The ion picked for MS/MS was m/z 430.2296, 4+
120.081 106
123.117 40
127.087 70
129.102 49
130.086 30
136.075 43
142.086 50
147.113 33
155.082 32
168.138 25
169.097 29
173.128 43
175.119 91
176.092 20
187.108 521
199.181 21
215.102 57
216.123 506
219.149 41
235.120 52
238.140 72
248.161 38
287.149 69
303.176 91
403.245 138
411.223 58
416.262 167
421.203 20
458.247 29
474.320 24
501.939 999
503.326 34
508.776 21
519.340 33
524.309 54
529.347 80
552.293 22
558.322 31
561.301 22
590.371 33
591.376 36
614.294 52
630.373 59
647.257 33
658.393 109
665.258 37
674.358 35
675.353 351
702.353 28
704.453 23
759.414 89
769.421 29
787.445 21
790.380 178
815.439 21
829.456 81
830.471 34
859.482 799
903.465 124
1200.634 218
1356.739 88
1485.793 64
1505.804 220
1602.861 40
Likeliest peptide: DVFRPSLLDAESGRR
Chance of being right: 99%
Monoisotopic mass: 1716.8907 Da
Precursor error: -0.8 ppm
Bond coverage: 12 of 14
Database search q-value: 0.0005
Precursor neutral mass: 1716.889 Da
Order taken from the database: A10-E11, G13-R14
Annotation: 120.081: Imm-F | 130.086: y3 3+ | 175.119: y1 | 187.108: a2 | 215.102: b2 | 238.140: y4 2+ | 403.245: int. VFR | 458.247: y4-NH3 | 501.939: y13 3+ | 508.776: y9 2+ | 552.293: y10 2+ | 674.358: a6 | 675.353: y6 | 702.353: b6 | 787.445: a7 | 790.380: y7 | 815.439: b7 | 903.465: y8 | 1200.634: y11 | 1356.739: y12 | 1485.793: y13-H2O | 1602.861: y14

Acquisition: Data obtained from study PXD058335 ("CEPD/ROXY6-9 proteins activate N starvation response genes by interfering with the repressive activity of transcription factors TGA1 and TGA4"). Sampled organism(s): Arabidopsis thaliana. Proximity labeling (TurboID) was used to identify proteins near the glutaredoxin-like protein ROXY9/CEPD in Arabidopsis roots, to understand how CEPDs activate nitrogen starvation response genes through TGA1/TGA4 transcription factors. Roots from UBQ10:HA2-TurboID-ROXY9 lines (cepd quadruple mutant background) and a UBQ10:HA2-TurboID control line, grown under full-nutrition or full-to-low nitrogen transfer regimes, were biotin-labeled in 4 independent experiments. Roots labeled with 150 µM biotin for 1 h; streptavidin bead enrichment of biotinylated proteins, SDS-PAGE in-gel trypsin digest, C18 StageTip cleanup; nanoLC-MS/MS on Q Exactive HF, DDA top10 HCD. The sample: strain: Col-0; material: root; treatment: biotin 150 µM, 1 h; extract: streptavidin pull-down of biotinylated proteins. Proteolysis: trypsin. MS instrument: Q Exactive HF. Fragments with a clear isotope pattern were recalculated as singly charged ions.